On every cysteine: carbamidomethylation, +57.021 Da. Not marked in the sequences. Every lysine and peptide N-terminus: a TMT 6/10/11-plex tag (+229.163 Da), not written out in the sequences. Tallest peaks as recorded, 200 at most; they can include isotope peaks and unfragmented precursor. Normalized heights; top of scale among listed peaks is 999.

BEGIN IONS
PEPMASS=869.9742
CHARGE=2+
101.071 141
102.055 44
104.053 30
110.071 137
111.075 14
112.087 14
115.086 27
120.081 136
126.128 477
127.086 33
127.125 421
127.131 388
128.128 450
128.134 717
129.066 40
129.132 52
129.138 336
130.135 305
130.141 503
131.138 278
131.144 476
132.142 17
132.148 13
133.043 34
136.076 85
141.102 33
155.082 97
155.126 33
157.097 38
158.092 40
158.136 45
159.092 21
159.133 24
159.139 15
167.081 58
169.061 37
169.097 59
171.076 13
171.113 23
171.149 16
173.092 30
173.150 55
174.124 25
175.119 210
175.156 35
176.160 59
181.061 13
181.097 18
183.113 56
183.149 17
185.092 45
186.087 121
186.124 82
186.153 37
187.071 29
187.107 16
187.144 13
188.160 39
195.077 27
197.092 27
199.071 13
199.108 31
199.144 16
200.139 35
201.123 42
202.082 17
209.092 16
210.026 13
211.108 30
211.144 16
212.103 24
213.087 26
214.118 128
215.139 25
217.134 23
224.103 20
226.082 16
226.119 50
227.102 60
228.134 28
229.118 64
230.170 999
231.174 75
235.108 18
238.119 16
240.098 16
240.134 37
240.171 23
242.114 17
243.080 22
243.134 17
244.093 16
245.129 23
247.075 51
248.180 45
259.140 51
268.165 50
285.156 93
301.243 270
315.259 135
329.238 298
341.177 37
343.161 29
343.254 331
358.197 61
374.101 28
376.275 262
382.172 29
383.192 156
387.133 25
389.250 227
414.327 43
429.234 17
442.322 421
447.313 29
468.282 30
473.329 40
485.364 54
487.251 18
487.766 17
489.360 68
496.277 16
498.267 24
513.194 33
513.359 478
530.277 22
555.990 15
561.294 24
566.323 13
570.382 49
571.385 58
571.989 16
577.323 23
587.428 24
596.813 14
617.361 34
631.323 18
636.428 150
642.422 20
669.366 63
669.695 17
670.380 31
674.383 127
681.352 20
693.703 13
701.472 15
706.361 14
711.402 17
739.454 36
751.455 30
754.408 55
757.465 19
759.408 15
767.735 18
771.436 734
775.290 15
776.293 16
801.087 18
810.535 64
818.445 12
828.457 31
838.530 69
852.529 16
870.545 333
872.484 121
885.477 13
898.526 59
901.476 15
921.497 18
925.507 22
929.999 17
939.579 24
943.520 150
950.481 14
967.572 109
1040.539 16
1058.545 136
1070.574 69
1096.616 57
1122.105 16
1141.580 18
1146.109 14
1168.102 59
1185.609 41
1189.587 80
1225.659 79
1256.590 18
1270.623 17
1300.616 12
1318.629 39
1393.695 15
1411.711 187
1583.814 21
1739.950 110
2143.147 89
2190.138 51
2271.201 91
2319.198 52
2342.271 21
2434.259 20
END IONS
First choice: VPQDGDFDFLK (good)
Chemical formula: C75[13C]8H125N15[15N]2O23 | Monoisotopic mass: 1737.9343 Da | Error: -0.3 ppm | Explained intensity: 43% | Bonds covered: 8 of 10 | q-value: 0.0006 | Source protein: Serine/threonine-protein kinase 3 (STK3, Q13188) | Residues: 431-441 | Neutral mass: 1737.934 Da
Ion assignments: {"101.071": "Imm-Q", "120.081": "Imm-F", "126.128": "tag reporter", "127.125": "tag reporter", "127.131": "tag reporter", "128.128": "tag reporter", "128.134": "tag reporter", "129.132": "tag reporter", "129.138": "tag reporter", "130.135": "tag reporter", "130.141": "tag reporter", "131.138": "tag reporter", "131.144": "tag reporter", "132.142": "tag reporter+i", "132.148": "tag reporter+i", "230.170": "tag ion", "231.174": "tag ion+i", "301.243": "a1", "329.238": "b1", "376.275": "y1", "489.360": "y2", "636.428": "y3", "751.455": "y4", "898.526": "y5", "1070.574": "y7", "1185.609": "y8", "1393.695": "y10-NH3"}

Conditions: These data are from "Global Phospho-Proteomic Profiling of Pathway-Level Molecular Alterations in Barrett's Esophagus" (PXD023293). This one is from Homo sapiens. Recorded for this sample: material: esophageal biopsy; multiplexed: Barrett's esophagus, paired adjacent normal and non-Barrett's control biopsies. The digest was prepared with trypsin. The measurements were made on Q Exactive HF-X. Multiply charged fragments may be listed at their singly charged m/z, since the data were charge-deconvoluted.